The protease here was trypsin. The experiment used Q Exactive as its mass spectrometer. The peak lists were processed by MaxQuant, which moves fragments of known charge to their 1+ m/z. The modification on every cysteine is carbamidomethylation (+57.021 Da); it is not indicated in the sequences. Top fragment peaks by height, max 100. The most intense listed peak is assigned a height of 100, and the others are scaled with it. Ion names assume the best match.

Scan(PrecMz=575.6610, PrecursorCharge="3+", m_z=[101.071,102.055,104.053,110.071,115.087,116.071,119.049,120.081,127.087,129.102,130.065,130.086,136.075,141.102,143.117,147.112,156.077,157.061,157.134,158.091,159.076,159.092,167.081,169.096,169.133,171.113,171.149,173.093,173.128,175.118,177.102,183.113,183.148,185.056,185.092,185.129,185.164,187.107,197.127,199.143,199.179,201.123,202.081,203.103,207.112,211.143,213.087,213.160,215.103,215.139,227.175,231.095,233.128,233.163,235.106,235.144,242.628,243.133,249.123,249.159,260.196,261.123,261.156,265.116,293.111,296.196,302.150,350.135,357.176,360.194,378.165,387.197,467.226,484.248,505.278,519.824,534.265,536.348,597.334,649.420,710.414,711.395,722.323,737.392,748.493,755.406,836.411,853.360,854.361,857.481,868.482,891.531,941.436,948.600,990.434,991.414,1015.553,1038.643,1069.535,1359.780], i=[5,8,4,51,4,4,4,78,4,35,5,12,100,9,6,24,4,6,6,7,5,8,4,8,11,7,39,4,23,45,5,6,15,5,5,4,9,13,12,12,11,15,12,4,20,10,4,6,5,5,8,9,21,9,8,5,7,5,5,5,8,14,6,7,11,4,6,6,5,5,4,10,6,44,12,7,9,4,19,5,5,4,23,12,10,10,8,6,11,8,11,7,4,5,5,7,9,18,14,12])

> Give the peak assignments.
- y1 +R, 175.118
- y3 +PD, 387.197
- y4 +P, 484.248
- y4++, 242.628
- y5 +L, 597.334
- y6 +I, 710.414
- y7 +F, 857.481
- b7, 755.406
- b8 +I, 868.482
- b9 +F, 1015.553
- y1-NH3, 158.091
- y4-NH3, 467.226
- b2-NH3++, 127.087
- b4-NH3++, 233.128
- b7-H2O, 737.392
- imm(F), 120.081

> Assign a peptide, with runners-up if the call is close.
LRPDATTIFILPPDR (high, 99%)

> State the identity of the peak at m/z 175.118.
m/z 175.118 corresponds to y1, i.e. the last residue (R), charge 1+.